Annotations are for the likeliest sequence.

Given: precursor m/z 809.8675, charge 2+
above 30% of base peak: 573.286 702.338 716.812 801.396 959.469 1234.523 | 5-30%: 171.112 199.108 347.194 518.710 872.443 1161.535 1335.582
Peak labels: 347.19 is y3+ +AEK, 573.29 is y5+ +PE, 702.34 is y6+ +E, 801.40 is y7+ +V, 872.44 is y8+ +A, 959.47 is y9+ +S, 1234.52 is y11+ +DC(+57.02), 1335.58 is y12+ +T, 716.81 is y13++ +P, 171.11 is internal AV, 199.11 is internal PT
Potential peptides:
1. VSPTDC(+57.02)SAVEPEAEK [very strong]
Formula: C66H107N17O28S
Calculated mass: 1617.7192 Da
Mass error: +0.8 ppm
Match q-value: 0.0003
Species: Homo sapiens
Peptide ends: one end was not made by the enzyme
Order not fixed by the main ion series: V1-S2, D5-C6, P11-E12, A13-K15

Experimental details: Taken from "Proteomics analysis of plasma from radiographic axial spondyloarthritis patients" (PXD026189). Sample origin: Homo sapiens. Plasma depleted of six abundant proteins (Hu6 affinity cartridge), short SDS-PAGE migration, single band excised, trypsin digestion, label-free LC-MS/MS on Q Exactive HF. Proteolytic enzyme: trypsin. Instrument: Q Exactive HF.